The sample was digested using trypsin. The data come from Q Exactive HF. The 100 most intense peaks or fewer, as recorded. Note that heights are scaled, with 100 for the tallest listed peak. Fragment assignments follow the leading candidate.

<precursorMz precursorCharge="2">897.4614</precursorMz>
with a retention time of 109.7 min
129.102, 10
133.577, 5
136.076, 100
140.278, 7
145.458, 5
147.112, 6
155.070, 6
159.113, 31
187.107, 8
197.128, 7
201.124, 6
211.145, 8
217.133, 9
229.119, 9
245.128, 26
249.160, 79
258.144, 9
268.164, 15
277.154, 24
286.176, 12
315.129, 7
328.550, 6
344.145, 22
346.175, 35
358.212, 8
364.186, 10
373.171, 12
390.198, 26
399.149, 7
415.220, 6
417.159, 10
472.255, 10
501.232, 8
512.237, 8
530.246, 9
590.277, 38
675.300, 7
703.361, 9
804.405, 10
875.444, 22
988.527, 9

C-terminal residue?
That is lysine (K).

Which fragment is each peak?
y(1) +K (147.112), y(3) +NE (390.198), y(5) +AE (590.277), y(6) +L (703.361), y(7) +T (804.405), y(8) +A (875.444), y(9) +I (988.527), b(2) +IY (277.154), b(3) +S (364.186), y(1)-H2O (129.102), y(2)-H2O (258.144), y(3)-NH3 (373.171), y(4)-H2O (501.232), b(3)-H2O (346.175), b(6)-H2O (675.300), a(2) (249.160), internal-SV-CO (159.113), internal-SV (187.107), internal-DI-CO (201.124), internal-DI (229.119), internal-IAT-H2O (268.164), internal-IAT (286.176), internal-AEN (315.129), internal-DDI (344.145), internal-TLAE (415.220), internal-SVDD (417.159), imm Y (136.076)

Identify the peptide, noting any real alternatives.
IYSVDDIIATLAENEK
ID confidence: secure, 99%
Lower-ranked matches: n/a

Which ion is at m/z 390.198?
The peak at m/z 390.198 comes from y(3), that is, the last 3 residues (NEK), charge 1+.

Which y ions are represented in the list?
y1, y3, y5, y6, y7, y8 and y9.

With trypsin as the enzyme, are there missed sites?
The peptide contains none.

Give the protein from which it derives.
Protein RFS1 (RFS1, P38234), residues 8 to 23.